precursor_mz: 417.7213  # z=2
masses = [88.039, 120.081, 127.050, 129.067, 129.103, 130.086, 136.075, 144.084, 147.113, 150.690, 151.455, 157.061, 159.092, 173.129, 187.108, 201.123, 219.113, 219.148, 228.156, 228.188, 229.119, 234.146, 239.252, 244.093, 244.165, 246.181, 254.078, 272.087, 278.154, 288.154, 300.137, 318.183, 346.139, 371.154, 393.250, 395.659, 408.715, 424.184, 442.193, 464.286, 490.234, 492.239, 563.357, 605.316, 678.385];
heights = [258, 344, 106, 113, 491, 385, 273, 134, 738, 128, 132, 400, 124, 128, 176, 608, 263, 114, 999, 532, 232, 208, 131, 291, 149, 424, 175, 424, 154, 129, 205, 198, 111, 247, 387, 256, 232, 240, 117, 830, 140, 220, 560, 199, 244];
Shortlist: {"(+27.99)-AGDVAFVK": "fairly confident"}
PTMs: formylation on the N-terminus | Elemental formula: C38H59N9O12 | Calculated mass: 833.4283 Da | Mass error: -0.3 ppm | Bonds covered: 6 of 7 | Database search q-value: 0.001 | Order taken from the database: A1-G2
Peak identities:
imm. D	88.039
imm. F	120.081
a2	129.067
y1-H2O	129.103
y1-NH3	130.086
y1	147.113
b2	157.061
AF internal	219.113
a3	244.093
y2	246.181
b3-H2O	254.078
b3	272.087
VAF internal	318.183
b4	371.154
y3	393.250
parent-H2O(2+)	408.715
b5-H2O	424.184
b5	442.193
y4	464.286
y5	563.357
y6	678.385

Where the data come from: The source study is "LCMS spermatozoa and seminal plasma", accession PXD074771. The biological source of the sample is Equus caballus. The protease used was trypsin. For these measurements the instrument was Q Exactive HF and fragmentation was done by HCD.